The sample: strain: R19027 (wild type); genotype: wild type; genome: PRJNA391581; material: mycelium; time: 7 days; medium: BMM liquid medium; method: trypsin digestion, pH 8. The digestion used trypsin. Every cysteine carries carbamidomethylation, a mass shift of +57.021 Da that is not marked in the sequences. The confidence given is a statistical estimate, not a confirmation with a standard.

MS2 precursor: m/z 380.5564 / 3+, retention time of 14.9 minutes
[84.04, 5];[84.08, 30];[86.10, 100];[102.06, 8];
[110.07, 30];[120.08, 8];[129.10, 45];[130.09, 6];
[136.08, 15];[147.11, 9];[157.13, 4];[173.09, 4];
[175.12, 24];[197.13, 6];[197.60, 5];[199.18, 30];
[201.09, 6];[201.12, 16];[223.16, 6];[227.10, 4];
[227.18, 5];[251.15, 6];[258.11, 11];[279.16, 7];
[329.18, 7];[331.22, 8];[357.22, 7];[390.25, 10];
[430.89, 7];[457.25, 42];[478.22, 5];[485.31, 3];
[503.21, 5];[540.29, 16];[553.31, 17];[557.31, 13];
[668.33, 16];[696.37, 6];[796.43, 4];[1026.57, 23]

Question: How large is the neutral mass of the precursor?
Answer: With 1.00728 as the proton mass, (m/z − 1.00728) × 3 = 1138.647 Da.

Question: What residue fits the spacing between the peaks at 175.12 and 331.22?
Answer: With a residue mass of 156.10, arginine (R) matches the gap of 156.10.

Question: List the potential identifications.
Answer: {"IIAEGVPERR": "firm"}

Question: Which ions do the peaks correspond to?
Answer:
imm L/I: 86.10
imm E: 102.06
int AE-CO: 173.09
y1: 175.12
int VP: 197.13
a2: 199.18
int AE: 201.09
int PE: 227.10
b2: 227.18
int AEG: 258.11
y4(2+): 279.16
y2: 331.22
y8(2+): 457.25
y4-NH3: 540.29
y4: 557.31
y6-NH3: 696.37
y9: 1026.57

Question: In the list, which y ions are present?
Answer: y1, y2, y4, y8 and y9.

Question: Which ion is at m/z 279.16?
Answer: The signal at m/z 279.16 corresponds to y4(2+), namely the last 4 residues (PERR), charge 2+.